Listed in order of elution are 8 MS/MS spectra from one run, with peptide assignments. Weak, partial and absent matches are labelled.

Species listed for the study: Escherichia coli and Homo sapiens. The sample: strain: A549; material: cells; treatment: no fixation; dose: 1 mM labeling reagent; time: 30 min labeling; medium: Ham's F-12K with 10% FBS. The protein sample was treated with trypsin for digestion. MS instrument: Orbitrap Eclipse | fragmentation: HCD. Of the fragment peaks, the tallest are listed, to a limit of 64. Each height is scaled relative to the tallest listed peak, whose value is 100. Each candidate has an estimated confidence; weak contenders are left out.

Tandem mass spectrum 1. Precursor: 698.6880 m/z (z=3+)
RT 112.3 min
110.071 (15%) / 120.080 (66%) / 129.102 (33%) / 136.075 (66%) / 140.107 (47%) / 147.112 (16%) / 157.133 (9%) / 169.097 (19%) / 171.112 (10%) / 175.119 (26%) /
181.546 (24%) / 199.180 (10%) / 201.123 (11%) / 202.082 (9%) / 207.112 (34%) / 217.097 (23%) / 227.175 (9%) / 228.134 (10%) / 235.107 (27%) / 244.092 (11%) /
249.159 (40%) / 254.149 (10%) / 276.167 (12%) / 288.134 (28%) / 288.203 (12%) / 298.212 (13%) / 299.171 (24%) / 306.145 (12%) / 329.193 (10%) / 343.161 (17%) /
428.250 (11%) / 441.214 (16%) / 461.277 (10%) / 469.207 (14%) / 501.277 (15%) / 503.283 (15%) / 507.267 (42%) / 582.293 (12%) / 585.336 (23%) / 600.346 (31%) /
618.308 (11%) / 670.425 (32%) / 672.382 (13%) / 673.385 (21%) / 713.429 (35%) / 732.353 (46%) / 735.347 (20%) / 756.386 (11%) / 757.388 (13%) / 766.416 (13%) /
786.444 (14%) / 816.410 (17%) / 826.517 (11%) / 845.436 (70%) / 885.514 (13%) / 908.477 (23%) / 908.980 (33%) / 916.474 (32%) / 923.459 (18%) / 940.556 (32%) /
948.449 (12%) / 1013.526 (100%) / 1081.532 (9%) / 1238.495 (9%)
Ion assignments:
| m/z | ion |
|---|---|
| 147.112 | y(1) +K |
| 503.283 | y(4) +NLE |
| 618.308 | y(5) +D |
| 732.353 | y(6) +N |
| 845.436 | y(7) +L |
| 916.474 | y(8) +A |
| 1013.526 | y(9) +P |
| 507.267 | y(9)++ |
| 235.107 | b(2) +FS |
| 306.145 | b(3) +A |
| 469.207 | b(4) +Y |
| 582.293 | b(5) +I |
| 766.416 | b(6) +K[Propionyl] |
| 1081.532 | b(9) +NSN |
| 129.102 | y(1)-H2O |
| 217.097 | b(2)-H2O |
| 288.134 | b(3)-H2O |
| 207.112 | a(2) |
| 441.214 | a(4) |
| 169.097 | int. PA |
| 202.082 | int. NS |
| 228.134 | int. LN |
| 298.212 | int. IK[Propionyl] |
| 299.171 | int. K[Propionyl]N |
| 343.161 | int. LND |
| 461.277 | int. YIK[Propionyl] |
| 120.080 | imm(F) |
| 136.075 | imm(Y) |
Best match: FSAYIK[Propionyl]NSNPALNDNLEK
Certainty: 0.90
Modifications: propionylation on K6
Precursor mass error: -0.4 ppm
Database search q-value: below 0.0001
Order taken from the database: F1-S2, N7-N9, N15-E17

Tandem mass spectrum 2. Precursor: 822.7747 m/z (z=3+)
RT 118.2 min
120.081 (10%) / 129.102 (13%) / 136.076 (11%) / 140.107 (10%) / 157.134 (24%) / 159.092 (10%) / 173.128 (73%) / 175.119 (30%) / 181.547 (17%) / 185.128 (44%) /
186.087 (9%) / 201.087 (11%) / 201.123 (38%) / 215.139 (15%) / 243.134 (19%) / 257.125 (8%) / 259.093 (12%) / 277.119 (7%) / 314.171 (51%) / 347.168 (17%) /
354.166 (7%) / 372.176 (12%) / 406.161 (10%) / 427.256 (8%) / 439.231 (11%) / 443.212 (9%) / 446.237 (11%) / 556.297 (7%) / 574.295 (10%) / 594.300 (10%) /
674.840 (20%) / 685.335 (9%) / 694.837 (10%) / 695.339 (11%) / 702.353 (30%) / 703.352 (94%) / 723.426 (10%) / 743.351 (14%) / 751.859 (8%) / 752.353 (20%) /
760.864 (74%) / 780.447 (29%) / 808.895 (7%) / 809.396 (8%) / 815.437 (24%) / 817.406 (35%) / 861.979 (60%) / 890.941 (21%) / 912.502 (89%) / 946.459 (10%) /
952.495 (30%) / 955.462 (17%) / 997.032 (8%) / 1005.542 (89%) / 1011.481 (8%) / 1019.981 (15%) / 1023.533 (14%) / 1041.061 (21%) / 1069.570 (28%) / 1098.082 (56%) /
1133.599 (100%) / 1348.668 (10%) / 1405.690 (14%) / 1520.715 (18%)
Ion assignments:
| m/z | ion |
|---|---|
| 175.119 | y(1) +R |
| 723.426 | y(13)++ |
| 780.447 | y(14)++ +N |
| 861.979 | y(15)++ +Y |
| 912.502 | y(16)++ +T |
| 1005.542 | y(17)++ +W |
| 1041.061 | y(18)++ +A |
| 1069.570 | y(19)++ +G |
| 1098.082 | y(20)++ +G |
| 1133.599 | y(21)++ +A |
| 201.123 | b(2) +TV |
| 997.032 | y(17)-NH3++ |
| 439.231 | b(6)-H2O |
| 173.128 | a(2) |
| 157.134 | int. AI-CO |
| 185.128 | int. AI |
| 186.087 | int. AGG |
| 257.125 | int. AGGA |
| 136.076 | imm(Y) |
| 159.092 | imm(W) |
Best match: TVAGGAWTYNTTSAVTVK[Propionyl]SAIRR
Certainty: 0.30

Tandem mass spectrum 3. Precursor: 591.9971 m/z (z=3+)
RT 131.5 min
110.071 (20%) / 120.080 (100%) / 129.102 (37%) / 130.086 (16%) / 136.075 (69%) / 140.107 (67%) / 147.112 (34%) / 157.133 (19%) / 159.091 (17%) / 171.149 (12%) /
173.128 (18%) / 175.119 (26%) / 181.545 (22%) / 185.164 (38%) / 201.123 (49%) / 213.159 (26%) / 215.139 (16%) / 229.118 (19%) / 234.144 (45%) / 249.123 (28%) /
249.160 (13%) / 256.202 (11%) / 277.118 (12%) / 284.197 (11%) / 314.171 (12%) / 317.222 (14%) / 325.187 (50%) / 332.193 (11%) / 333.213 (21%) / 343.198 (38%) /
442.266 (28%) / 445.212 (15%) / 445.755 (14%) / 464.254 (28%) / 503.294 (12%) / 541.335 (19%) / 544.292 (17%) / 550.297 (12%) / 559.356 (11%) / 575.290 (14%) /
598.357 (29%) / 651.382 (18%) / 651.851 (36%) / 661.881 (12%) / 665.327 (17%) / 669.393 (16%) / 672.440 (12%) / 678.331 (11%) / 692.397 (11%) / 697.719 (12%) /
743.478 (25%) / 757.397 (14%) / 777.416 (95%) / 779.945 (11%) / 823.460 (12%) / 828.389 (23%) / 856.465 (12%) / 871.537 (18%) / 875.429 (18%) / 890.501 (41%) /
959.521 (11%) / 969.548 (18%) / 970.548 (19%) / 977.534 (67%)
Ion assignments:
| m/z | ion |
|---|---|
| 147.112 | y(1) +K |
| 234.144 | y(2) +S |
| 333.213 | y(3) +V |
| 464.254 | y(4) +M |
| 777.416 | y(6) +K[Propionyl]E |
| 890.501 | y(7) +L |
| 445.755 | y(7)++ |
| 977.534 | y(8) +S |
| 343.198 | b(3) +GTK[Propionyl] |
| 442.266 | b(4) +V |
| 541.335 | b(5) +V |
| 598.357 | b(6) +G |
| 669.393 | b(7) +A |
| 129.102 | y(1)-H2O |
| 130.086 | y(1)-NH3 |
| 575.290 | y(5)-H2O |
| 959.521 | y(8)-H2O |
| 544.292 | y(9)-H2O++ |
| 325.187 | b(3)-H2O |
| 651.382 | b(7)-H2O |
| 445.212 | int. K[Propionyl]EM |
Best match: GTK[Propionyl]VVGAQSLK[Propionyl]EMVSK
Certainty: 0.90
Modifications: propionylation on K3 and propionylation on K11
Precursor mass error: -0.6 ppm
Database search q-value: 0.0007
Order taken from the database: G1-K3, K11-E12

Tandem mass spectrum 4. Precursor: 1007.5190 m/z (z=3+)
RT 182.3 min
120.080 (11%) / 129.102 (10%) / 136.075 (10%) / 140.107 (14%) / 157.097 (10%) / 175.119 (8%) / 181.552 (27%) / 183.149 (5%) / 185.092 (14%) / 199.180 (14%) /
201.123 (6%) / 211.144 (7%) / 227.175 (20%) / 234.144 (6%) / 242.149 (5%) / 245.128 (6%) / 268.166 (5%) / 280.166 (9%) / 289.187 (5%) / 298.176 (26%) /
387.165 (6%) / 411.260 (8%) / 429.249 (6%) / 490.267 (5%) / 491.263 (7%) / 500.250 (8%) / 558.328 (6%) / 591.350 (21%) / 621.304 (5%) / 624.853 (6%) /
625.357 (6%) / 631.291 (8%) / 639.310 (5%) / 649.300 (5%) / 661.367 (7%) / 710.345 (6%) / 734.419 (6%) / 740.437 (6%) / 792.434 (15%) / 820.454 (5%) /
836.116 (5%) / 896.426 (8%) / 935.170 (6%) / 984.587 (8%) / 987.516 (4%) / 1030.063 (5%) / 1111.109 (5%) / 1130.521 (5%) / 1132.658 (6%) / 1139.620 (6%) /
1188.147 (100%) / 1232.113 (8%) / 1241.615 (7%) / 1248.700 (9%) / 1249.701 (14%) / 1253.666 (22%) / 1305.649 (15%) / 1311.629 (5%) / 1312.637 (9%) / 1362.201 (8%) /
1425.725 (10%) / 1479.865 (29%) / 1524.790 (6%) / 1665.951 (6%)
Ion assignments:
| m/z | ion |
|---|---|
| 234.144 | y(2) +SK |
| 591.350 | y(5) +PFI |
| 820.454 | y(7) +TQ |
| 1249.701 | y(10) +PFK[Carbamidomethyl] |
| 625.357 | y(10)++ |
| 1232.113 | y(21)++ |
| 1305.649 | y(22)++ +F |
| 1362.201 | y(23)++ +I |
| 185.092 | b(2) +SP |
| 298.176 | b(3) +I |
| 411.260 | b(4) +I |
| 558.328 | b(5) +F |
| 129.102 | y(1)-H2O |
| 280.166 | b(3)-H2O |
| 157.097 | a(2) |
| 120.080 | imm(F) |
Best match: SPIIFIGTGEHIDDFEPFK[Carbamidomethyl]TQPFISK
Certainty: 0.40

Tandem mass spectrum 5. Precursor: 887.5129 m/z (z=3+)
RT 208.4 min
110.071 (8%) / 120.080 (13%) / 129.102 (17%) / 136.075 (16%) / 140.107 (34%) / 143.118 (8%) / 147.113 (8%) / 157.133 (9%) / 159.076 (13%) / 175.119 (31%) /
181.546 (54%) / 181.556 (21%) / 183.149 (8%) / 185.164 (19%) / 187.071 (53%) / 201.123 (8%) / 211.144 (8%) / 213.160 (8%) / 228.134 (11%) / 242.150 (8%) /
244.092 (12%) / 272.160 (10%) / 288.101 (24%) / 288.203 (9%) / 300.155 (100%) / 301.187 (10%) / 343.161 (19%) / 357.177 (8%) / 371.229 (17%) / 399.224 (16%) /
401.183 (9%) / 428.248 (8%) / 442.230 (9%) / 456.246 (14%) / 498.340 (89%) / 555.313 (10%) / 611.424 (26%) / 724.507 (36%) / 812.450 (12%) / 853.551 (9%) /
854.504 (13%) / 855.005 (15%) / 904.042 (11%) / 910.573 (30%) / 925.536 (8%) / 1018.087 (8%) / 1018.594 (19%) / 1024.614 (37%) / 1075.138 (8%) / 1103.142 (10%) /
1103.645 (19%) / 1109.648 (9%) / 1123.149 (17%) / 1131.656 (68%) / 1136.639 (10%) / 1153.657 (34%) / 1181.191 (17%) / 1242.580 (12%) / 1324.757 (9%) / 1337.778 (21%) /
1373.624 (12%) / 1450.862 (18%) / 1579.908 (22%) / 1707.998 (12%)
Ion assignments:
| m/z | ion |
|---|---|
| 175.119 | y(1) +R |
| 288.203 | y(2) +L |
| 498.340 | y(4) +PI |
| 611.424 | y(5) +L |
| 724.507 | y(6) +L |
| 853.551 | y(7) +E |
| 910.573 | y(8) +G |
| 1024.614 | y(9) +N |
| 1153.657 | y(10) +E |
| 1337.778 | y(11) +K[Propionyl] |
| 1450.862 | y(12) +L |
| 1579.908 | y(13) +E |
| 1707.998 | y(14) +K |
| 854.504 | y(14)++ |
| 904.042 | y(15)++ +V |
| 1018.087 | y(17)++ +DI |
| 1103.142 | y(19)++ +GL |
| 1131.656 | y(20)++ +G |
| 1181.191 | y(21)++ +V |
| 187.071 | b(2) +GE |
| 300.155 | b(3) +L |
| 399.224 | b(4) +V |
| 456.246 | b(5) +G |
| 1136.639 | y(10)-NH3 |
| 1123.149 | y(20)-NH3++ |
| 159.076 | a(2) |
| 272.160 | a(3) |
| 371.229 | a(4) |
| 428.248 | a(5) |
| 183.149 | int. LP-CO |
| 185.164 | int. LV-CO |
| 211.144 | int. LP |
| 213.160 | int. LV |
| 228.134 | int. GGL |
| 244.092 | int. EN |
| 343.161 | int. GGLD |
| 855.005 | y(14)++ 13C |
| 1103.645 | y(19)++ 13C |
Best match: GELVGGLDIVKELK[Propionyl]ENGELLPILR
Certainty: 0.90
Modifications: propionylation on K14
Precursor mass error: +0.3 ppm
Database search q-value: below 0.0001
Order taken from the database: G1-E2, G6-L7, D8-I9, P21-I22

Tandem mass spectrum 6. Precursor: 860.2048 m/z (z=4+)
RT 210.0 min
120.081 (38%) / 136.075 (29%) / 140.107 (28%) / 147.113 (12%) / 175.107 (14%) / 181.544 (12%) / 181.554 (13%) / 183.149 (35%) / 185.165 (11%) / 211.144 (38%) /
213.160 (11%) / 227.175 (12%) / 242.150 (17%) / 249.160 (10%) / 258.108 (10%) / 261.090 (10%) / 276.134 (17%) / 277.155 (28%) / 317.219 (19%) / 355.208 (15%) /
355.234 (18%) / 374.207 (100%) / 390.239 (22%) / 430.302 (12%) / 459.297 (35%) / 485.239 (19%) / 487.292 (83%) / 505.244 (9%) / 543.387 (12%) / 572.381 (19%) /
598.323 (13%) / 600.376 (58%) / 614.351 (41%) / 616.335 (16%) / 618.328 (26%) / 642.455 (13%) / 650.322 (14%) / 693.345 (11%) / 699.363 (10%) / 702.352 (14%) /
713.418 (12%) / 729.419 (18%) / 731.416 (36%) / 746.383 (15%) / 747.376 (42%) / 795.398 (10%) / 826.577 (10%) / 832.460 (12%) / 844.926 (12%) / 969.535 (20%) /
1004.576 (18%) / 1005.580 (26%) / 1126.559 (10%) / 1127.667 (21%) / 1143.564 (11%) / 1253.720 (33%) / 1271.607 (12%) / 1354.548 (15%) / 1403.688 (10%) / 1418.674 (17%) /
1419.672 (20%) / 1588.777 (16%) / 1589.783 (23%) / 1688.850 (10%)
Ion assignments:
| m/z | ion |
|---|---|
| 614.351 | y(5) |
| 713.418 | y(6) +V |
| 969.535 | y(9) +GAQ |
| 693.345 | b(13)-NH3++ |
| 1126.559 | b(21)-NH3++ |
| 120.081 | imm(F) |
| 136.075 | imm(Y) |
Best match: ASLDRPFTNLESAFYSIVGLSSLGAQVPDAKK[Propionyl]
Certainty: 0.25
Also possible: ASLDRPFTNLESAFYSIVGLSSLGAQVPDAK[Propionyl]K [0.10]

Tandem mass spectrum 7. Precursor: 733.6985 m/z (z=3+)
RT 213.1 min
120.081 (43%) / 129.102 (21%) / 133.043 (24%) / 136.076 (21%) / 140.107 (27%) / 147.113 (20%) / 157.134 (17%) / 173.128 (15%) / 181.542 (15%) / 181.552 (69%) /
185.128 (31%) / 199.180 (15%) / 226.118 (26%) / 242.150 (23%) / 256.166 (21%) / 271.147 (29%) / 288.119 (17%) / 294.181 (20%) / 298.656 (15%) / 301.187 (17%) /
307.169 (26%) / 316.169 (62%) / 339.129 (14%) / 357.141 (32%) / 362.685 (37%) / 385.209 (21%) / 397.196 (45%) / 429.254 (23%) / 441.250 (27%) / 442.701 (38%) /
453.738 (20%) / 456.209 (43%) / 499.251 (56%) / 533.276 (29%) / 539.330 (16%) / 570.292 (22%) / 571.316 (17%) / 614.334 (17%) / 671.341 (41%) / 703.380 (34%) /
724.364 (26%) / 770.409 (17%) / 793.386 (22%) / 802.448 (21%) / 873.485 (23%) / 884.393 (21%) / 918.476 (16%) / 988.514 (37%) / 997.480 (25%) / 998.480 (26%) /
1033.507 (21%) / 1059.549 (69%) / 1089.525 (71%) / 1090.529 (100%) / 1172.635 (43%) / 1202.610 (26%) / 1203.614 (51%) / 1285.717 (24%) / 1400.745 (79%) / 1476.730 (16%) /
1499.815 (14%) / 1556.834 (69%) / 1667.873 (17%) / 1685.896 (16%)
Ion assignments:
| m/z | ion |
|---|---|
| 147.113 | y(1) +K |
| 294.181 | y(2) +F |
| 441.250 | y(3) +F |
| 570.292 | y(4) +E |
| 671.341 | y(5) +T |
| 770.409 | y(6) +V |
| 1089.525 | y(9) +GDF |
| 1202.610 | y(10) +L |
| 185.128 | b(1) +[Propionyl]-K |
| 256.166 | b(2) +A |
| 385.209 | b(3) +E |
| 499.251 | b(4) +N |
| 298.656 | b(5)++ +P |
| 724.364 | b(6) +Q |
| 362.685 | b(6)++ |
| 884.393 | b(7) +C[Carbamidomethyl] |
| 442.701 | b(7)++ |
| 997.480 | b(8) +L |
| 129.102 | y(1)-H2O |
| 793.386 | y(13)-H2O++ |
| 157.134 | a(1) |
| 120.081 | imm(F) |
| 133.043 | imm(C(cam)) |
| 998.480 | b(8) 13C |
Best match: [Propionyl]-KAENPQC[Carbamidomethyl]LLGDFVTEFFK
Certainty: 0.55
Also possible: K[Propionyl]AENPQC[Carbamidomethyl]LLGDFVTEFFK [0.35]

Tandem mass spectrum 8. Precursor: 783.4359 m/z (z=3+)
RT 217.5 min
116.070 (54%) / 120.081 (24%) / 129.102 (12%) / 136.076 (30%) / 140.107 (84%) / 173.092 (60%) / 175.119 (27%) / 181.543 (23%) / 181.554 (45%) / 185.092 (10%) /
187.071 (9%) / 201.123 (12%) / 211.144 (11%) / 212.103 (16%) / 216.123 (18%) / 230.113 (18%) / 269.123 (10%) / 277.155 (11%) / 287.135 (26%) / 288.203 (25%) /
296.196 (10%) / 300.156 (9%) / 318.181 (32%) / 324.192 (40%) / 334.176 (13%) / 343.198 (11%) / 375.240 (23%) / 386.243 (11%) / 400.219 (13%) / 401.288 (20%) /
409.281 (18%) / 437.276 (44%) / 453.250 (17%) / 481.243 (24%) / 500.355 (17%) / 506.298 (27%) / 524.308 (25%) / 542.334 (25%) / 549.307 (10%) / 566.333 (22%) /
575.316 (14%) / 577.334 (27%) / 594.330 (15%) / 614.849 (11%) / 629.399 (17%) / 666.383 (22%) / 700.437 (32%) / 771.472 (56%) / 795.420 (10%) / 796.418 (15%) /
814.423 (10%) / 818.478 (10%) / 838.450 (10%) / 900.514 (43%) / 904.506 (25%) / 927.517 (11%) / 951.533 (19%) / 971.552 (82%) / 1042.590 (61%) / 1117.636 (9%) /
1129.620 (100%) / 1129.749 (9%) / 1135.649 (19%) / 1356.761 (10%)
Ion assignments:
| m/z | ion |
|---|---|
| 116.070 | y(1) +P |
| 173.092 | y(2) +G |
| 230.113 | y(3) +G |
| 287.135 | y(4) +G |
| 400.219 | y(5) +I |
| 318.181 | b(3) +FGL |
| 481.243 | b(4) +Y |
| 594.330 | b(5) +L |
| 951.533 | b(8) +PLF |
| 1135.649 | b(9) +K[Propionyl] |
| 212.103 | y(3)-H2O |
| 269.123 | y(4)-H2O |
| 1117.636 | b(9)-H2O |
| 838.450 | b(15)-H2O++ |
| 453.250 | a(4) |
| 566.333 | a(5) |
| 334.176 | int. GLY |
| 343.198 | int. SK[Propionyl]A |
| 542.334 | int. PLFK[Propionyl] |
| 120.081 | imm(F) |
| 136.076 | imm(Y) |
Best match: FGLYLPLFK[Propionyl]PSVSTSK[Propionyl]AIGGGP
Certainty: 0.40